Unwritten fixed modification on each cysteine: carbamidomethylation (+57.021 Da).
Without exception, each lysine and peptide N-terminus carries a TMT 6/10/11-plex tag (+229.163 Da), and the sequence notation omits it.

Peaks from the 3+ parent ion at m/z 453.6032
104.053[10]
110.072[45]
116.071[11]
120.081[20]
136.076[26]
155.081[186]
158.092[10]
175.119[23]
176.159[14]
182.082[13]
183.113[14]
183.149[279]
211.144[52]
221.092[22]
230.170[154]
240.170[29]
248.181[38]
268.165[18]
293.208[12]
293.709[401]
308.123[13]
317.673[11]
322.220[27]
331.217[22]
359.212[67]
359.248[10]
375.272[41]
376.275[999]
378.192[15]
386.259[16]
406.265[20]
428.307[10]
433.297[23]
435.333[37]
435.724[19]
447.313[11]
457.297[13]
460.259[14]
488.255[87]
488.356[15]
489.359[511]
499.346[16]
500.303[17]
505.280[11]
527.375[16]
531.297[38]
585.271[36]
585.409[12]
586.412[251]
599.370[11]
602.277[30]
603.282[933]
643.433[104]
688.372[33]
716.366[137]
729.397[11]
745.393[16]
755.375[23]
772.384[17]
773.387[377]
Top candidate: EEDLGPIK
Certainty: firm
Mods: only the fixed ones; Formula: C55[13C]8H105N11[15N]2O19; Mass error: +1.4 ppm; Intensity explained: 87%; Cleavages seen: 7 of 7; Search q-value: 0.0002; Neutral mass: 1357.788 Da
Annotation:
104.053[10] unknown
110.072[45] unknown
116.071[11] unknown
120.081[20] unknown
136.076[26] unknown
155.081[186] int. GP
158.092[10] unknown
175.119[23] unknown
176.159[14] unknown
182.082[13] unknown
183.113[14] unknown
183.149[279] int. PI-CO
211.144[52] int. PI
221.092[22] unknown
230.170[154] whole tag
240.170[29] unknown
248.181[38] unknown
268.165[18] int. LGP
293.208[12] unknown
293.709[401] y3(2+)
308.123[13] unknown
317.673[11] unknown
322.220[27] y4(2+)
331.217[22] a1
359.212[67] b1
359.248[10] y1-NH3
375.272[41] unknown
376.275[999] y1
378.192[15] unknown
386.259[16] unknown
406.265[20] unknown
428.307[10] unknown
433.297[23] unknown
435.333[37] unknown
435.724[19] unknown
447.313[11] unknown
457.297[13] unknown
460.259[14] a2
488.255[87] b2
488.356[15] unknown
489.359[511] y2
499.346[16] unknown
500.303[17] unknown
505.280[11] unknown
527.375[16] unknown
531.297[38] unknown
585.271[36] b3-H2O
585.409[12] unknown
586.412[251] y3
599.370[11] unknown
602.277[30] unknown
603.282[933] b3
643.433[104] y4
688.372[33] a4
716.366[137] b4
729.397[11] unknown
745.393[16] a5
755.375[23] b5-H2O
772.384[17] unknown
773.387[377] b5

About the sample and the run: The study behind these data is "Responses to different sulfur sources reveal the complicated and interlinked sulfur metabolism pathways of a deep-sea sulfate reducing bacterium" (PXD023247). The biological source of the sample is Oceanidesulfovibrio marinus. Sample details: run type: fraction series; strain: CS1; material: cells. Peptides were generated by digestion with trypsin. Mass spectrometer: Q Exactive Plus. Fragmentation method: HCD.